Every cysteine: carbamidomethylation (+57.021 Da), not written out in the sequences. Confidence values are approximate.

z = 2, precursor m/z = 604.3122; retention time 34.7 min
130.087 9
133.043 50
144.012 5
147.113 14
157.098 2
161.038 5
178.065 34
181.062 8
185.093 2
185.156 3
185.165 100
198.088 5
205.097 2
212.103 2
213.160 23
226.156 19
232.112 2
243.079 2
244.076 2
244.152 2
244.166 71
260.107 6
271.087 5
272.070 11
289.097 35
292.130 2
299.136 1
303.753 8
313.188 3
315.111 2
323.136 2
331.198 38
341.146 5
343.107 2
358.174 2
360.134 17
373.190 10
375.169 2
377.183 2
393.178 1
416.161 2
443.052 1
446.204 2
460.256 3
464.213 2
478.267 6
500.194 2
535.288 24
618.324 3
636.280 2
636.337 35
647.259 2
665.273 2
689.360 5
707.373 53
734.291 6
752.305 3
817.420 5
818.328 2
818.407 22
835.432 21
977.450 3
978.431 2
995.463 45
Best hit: LVCQATGFSPK
Match probability: 99%
Formula: C53H86N14O16S; Monoisotopic mass: 1206.6067 Da; Precursor mass error: +2.6 ppm; Share of listed intensity explained: 83%; Protein match: Ig mu chain C region (IGHM, A0A3Q2H908); Residues: 259-269; Order not fixed by the main ion series: L1-V2
Ions assigned: 185.165 (a2); 244.166 (y2); 707.373 (y7); 133.043 (Imm-C(cam)); 995.463 (y9); 331.198 (y3); 289.097 (int CQ); 636.337 (y6); 535.288 (y5); 213.160 (b2); 818.407 (y8-NH3); 835.432 (y8); 226.156 (y2-H2O); 360.134 (int CQA); 147.113 (y1); 373.190 (b3); 130.087 (y1-NH3); 478.267 (y4); 260.107 (int VC); 817.420 (y8-H2O); 689.360 (y7-H2O); 313.188 (y3-H2O); 977.450 (y9-H2O); 618.324 (y6-H2O); 460.256 (y4-H2O); 185.093 (int SP); 978.431 (y9-NH3); 377.183 (int ATGF); 157.098 (int SP-CO); 358.174 (int QATG); 292.130 (int GFS); 232.112 (int VC-CO); 205.097 (int GF); 393.178 (int TGFS)

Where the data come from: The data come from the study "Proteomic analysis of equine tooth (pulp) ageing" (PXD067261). Sample origin: Equus caballus. Sample conditions: material: dental pulp of cheek tooth; extract: guanidine hydrochloride extract. Proteins were proteolysed with trypsin. The mass spectrometer was Q Exactive HF.